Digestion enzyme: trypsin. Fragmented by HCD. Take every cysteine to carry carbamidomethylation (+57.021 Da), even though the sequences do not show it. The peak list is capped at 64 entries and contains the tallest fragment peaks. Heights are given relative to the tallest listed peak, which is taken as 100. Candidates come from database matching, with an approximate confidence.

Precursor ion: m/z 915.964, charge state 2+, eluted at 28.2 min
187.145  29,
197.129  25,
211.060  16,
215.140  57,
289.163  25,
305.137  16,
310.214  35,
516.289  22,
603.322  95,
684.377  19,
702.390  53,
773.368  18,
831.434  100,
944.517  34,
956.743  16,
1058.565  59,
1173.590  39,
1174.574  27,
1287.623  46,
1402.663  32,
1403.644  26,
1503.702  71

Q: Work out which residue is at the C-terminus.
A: Arginine [R].

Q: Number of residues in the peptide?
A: A total of 16 residues.

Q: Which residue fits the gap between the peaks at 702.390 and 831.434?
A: The gap comes to 129.044. The residue that fits is glutamate (E), residue mass 129.043.

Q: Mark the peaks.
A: 289.163 = y2; 516.289 = y4; 603.322 = y5; 702.390 = y6; 831.434 = y7; 944.517 = y8; 1058.565 = y9; 1173.590 = y10; 1287.623 = y11; 1402.663 = y12; 1503.702 = y13; 215.140 = b2; 773.368 = b7; 684.377 = y6-H2O; 197.129 = b2-H2O; 310.214 = b3-H2O; 187.145 = a2

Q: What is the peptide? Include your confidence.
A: LTITDNDNIEVSNLNR
Posterior probability: 0.99

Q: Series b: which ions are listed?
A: b2 and b7.